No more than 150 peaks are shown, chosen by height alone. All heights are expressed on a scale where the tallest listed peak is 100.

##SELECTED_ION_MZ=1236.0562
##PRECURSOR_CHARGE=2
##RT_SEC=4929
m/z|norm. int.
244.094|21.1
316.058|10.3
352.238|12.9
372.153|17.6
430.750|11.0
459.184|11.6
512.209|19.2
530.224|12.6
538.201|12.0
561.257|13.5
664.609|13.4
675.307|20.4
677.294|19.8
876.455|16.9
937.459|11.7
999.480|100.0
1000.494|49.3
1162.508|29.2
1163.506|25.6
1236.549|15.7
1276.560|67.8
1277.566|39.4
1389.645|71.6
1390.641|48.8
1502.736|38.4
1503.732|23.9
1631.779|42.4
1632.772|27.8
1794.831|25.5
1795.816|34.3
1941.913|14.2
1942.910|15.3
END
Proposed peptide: DQQSAFYEILNM[Dioxidation]PNLNEEQR
Conf.: probable
Modifications: dioxidation on M12
Theoretical neutral mass: 2470.1071 Da
Precursor mass error: -3.7 ppm
Intensity explained: 79%
Bond coverage: 13 of 19
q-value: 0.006
Protein match: Immunoglobulin G-binding protein A (spa, P38507)
Position in protein: 103-122
Organism: Staphylococcus aureus
Order taken from the database: D1-Q2, P13-L15, E17-R20
Assigned peaks: 561.257 y4, 675.307 y5, 999.480 y8, 1162.508 y9, 1276.560 y10, 1389.645 y11, 1502.736 y12, 1631.779 y13, 1794.831 y14, 1941.913 y15, 244.094 b2, 372.153 b3, 459.184 b4, 530.224 b5, 677.294 b6, 512.209 b5-H2O, 1163.506 y9 M+1, 1277.566 y10 M+1, 1390.641 y11 M+1, 1503.732 y12 M+1, 1632.772 y13 M+1, 1942.910 y15 M+1

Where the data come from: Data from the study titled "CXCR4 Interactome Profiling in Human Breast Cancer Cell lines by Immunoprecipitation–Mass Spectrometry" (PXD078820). Sample origin: Homo sapiens. CXCR4 or IgG immunoprecipitates (25 µg) reduced with TCEP, alkylated with iodoacetamide, trypsin-digested 16 h at 37 °C, C18 desalted. Sample details: material: breast cancer cells. Digestion: trypsin. The mass spectrometer used was Q Exactive HF, with HCD as the fragmentation method.